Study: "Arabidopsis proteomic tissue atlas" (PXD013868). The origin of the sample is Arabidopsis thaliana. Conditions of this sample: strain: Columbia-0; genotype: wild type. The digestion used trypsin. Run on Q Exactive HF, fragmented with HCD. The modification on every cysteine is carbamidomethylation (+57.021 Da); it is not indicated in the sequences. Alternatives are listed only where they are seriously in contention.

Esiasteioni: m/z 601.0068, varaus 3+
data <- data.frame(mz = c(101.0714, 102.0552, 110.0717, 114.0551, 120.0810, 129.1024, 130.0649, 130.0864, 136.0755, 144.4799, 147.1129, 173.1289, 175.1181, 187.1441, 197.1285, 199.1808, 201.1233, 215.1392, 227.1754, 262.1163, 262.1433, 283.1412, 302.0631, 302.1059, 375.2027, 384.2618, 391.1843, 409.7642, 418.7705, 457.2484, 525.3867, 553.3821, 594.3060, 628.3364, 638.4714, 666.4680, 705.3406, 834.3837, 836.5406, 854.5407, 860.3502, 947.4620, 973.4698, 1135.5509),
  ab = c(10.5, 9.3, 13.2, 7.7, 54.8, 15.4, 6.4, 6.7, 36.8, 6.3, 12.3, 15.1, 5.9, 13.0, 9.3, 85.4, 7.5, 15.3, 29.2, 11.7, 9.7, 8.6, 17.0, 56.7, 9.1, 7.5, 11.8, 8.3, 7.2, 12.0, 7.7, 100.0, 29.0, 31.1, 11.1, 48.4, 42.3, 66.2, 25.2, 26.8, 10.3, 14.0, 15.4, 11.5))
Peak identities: imm(E) = 102.06 | y1-H2O+ = 129.10 | y1-NH3+ = 130.09 | y1+ = 147.11 | int(SL-CO) = 173.13 | int(IT-CO) = 187.14 | int(IT-H2O) = 197.13 | int(IL-CO) = 199.18 | int(SL) = 201.12 | int(IT) = 215.14 | int(IL) = 227.18 | y2+ = 262.14 | b7++ = 384.26 | y3+ = 391.18 | b8-H2O++ = 418.77 | a5+ = 525.39 | b5+ = 553.38 | a6+ = 638.47 | b6+ = 666.47 | y6+ = 705.34 | y7+ = 834.38 | b8-H2O+ = 836.54 | b8+ = 854.54 | y8+ = 947.46 | y10+ = 1135.55
Call: RILGLITSLESNLEDK - 50% / RLLGLITSLESNLEDK - 50%
The sequence fits with Ile and with Leu.
Neutral mass: 1799.999 Da